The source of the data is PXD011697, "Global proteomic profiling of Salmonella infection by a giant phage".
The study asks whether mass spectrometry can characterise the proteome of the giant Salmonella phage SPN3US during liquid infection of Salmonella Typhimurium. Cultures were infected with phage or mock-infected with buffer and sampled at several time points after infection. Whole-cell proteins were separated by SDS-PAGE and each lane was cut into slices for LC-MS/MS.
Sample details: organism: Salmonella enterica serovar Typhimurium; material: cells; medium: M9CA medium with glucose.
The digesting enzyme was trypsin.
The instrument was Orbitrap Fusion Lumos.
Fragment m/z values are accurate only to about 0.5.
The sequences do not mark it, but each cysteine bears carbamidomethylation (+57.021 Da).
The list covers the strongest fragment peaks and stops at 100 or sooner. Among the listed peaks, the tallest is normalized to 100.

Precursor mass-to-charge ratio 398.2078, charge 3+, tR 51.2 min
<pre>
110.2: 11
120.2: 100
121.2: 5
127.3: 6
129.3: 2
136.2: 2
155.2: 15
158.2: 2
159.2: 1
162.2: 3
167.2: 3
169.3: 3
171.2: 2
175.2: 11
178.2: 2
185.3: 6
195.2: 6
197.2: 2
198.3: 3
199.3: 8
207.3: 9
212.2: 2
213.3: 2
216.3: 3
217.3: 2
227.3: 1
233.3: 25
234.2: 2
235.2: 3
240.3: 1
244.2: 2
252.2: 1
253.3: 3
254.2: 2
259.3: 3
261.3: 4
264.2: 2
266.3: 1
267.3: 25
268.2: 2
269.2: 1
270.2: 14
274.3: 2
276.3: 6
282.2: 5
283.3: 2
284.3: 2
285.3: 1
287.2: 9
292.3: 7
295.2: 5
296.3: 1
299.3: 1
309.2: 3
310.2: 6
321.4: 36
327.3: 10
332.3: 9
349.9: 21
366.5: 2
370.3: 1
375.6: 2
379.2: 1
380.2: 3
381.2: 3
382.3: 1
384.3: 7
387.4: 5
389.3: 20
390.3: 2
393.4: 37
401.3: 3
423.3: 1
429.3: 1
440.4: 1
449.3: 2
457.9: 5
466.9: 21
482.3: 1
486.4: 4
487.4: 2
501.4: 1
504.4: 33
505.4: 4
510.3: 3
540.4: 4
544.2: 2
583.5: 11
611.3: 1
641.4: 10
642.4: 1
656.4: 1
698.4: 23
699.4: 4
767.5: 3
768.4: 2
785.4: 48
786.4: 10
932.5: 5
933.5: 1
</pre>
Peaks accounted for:
y1	175.2
y2	276.3
y3	389.3
y4	504.4
y5	641.4
y5²⁺	321.4
y6	698.4
y6²⁺	349.9
y7	785.4
y7²⁺	393.4
y8	932.5
y8²⁺	466.9
y9²⁺	540.4
b2	261.3
y1-NH3	158.2
y7-H2O	767.5
a2	233.3
Imm-H	110.2
Imm-F	120.2
y4 isotope	505.4
y5 isotope	642.4
y6 isotope	699.4
y7 isotope	786.4
y8 isotope	933.5
Leading candidate: IFFSGHDITR
Posterior probability: 99%
Could also be: none
Formula: C55H81N15O15 | Calculated monoisotopic mass: 1191.6037 Da | Backbone bonds with an ion: 9 of 9 | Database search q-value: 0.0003 | Observed mass: 1191.602 Da